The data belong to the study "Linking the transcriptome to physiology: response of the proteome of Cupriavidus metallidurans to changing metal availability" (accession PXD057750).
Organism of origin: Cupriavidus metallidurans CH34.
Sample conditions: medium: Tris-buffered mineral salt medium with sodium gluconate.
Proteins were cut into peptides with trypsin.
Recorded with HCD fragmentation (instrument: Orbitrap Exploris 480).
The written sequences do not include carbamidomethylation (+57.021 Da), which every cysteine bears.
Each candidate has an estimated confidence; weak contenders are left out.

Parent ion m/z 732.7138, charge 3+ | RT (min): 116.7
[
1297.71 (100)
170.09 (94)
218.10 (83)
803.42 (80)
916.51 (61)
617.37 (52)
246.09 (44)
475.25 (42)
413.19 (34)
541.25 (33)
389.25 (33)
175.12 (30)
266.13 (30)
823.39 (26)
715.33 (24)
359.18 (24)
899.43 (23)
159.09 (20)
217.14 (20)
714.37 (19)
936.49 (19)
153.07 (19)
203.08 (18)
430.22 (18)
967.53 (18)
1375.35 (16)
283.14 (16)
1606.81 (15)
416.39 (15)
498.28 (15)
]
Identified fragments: 175.12 is y1 +R | 389.25 is y3 +TL | 617.37 is y5 +ID | 803.42 is y7 +AD | 916.51 is y8 +I | 1297.71 is y12 | 246.09 is b2 +NM | 359.18 is b3 +I | 899.43 is b8 | 714.37 is y6-H2O | 967.53 is y18-NH3^2+ | 218.10 is a2 | 266.13 is int HQ | 283.14 is int PNA | 413.19 is int FHQ
ID: NMIGAFHQPNAVIADIDTLR (prob. 90%)
Modified residues: none | Calculated mass: 2195.1157 Da | Error: +1.8 ppm | Backbone bonds with an ion: 8 of 19 | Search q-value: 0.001 | Observed mass: 2195.120 Da | Order taken from the database: N1-M2, G4-Q8, P9-V12, A14-D15, I16-D17, T18-L19